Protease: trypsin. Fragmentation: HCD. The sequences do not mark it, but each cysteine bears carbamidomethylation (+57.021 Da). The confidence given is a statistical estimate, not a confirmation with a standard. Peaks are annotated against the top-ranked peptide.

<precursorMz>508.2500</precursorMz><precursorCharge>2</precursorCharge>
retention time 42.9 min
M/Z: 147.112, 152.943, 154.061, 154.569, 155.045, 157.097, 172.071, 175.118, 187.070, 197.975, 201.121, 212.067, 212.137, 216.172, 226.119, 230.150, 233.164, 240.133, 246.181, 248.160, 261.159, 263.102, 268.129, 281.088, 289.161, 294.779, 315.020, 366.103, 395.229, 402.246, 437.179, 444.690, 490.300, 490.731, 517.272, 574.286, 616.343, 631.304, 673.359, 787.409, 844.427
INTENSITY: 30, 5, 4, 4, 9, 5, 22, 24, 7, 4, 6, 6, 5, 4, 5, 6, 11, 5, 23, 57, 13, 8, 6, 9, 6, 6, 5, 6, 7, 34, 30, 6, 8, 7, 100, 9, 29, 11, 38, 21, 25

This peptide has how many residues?
Length: 10 residues.

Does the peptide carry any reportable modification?
None.

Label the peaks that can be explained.
175.118 y1 +R
289.161 y2 +N
402.246 y3 +L
517.272 y4 +D
616.343 y5 +V
673.359 y6 +G
787.409 y7 +N
844.427 y8 +G
172.071 b2 +GN
154.061 b2-18
155.045 b2-17
212.067 b3-17
157.097 internal GV

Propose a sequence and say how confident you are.
GNGNGVDLNR
Confidence: 0.99